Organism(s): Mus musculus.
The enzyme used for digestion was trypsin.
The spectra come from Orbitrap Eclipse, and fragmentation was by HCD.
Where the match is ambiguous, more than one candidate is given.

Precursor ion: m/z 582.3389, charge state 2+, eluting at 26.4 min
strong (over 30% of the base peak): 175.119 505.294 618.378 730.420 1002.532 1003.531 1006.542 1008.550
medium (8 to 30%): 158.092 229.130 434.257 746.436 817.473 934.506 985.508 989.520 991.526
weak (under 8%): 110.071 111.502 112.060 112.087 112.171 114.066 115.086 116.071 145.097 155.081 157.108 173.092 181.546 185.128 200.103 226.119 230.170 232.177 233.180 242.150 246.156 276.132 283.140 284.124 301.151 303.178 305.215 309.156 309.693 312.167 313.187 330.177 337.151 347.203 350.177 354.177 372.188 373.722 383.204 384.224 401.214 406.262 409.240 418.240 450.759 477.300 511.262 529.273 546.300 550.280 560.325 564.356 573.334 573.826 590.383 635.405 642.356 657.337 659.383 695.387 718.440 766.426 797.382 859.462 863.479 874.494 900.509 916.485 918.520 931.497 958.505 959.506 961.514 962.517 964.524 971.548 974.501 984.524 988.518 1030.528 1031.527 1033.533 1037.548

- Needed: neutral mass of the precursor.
  Applying (m/z − 1.00728) × 2 yields 1162.663 Da.

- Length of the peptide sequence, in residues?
  It contains 8 residues.

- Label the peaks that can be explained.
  {"y_1 +R": 175.119, "y_2 +A": 246.156, "y_3 +T": 347.203, "y_4 +A": 418.240, "y_5 +Q": 546.300, "y_6 +I": 659.383, "y_7 +A": 730.420, "b_1 +[+304.2071]-E": 434.257, "b_2 +A": 505.294, "b_3 +I": 618.378, "b_4 +Q": 746.436, "b_5 +A": 817.473, "b_6 +T": 918.520, "y_1-H2O": 157.108, "y_1-NH3": 158.092, "y_2-NH3": 229.130, "y_3-NH3": 330.177, "y_4-NH3": 401.214, "y_5-NH3": 529.273, "y_6-NH3": 642.356, "b_6-H2O": 900.509, "b_7-H2O": 971.548, "a_1": 406.262, "a_2": 477.300, "a_3": 590.383, "a_4": 718.440, "parent-H2O^2+": 573.334, "parent-NH3^2+": 573.826, "internal QAT-H2O": 283.140, "internal QAT": 301.151, "internal AIQ": 313.187, "internal QATA": 372.188, "internal AIQA": 384.224, "immonium R-NH3": 112.087, "cleaved tag": 305.215}

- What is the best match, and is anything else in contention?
  1. [+304.2071]-EAIQATAR	0.99

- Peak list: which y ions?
  y1, y2, y3, y4, y5, y6 and y7.

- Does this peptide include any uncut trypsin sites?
  No site was missed.

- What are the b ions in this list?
  b1, b2, b3, b4, b5 and b6.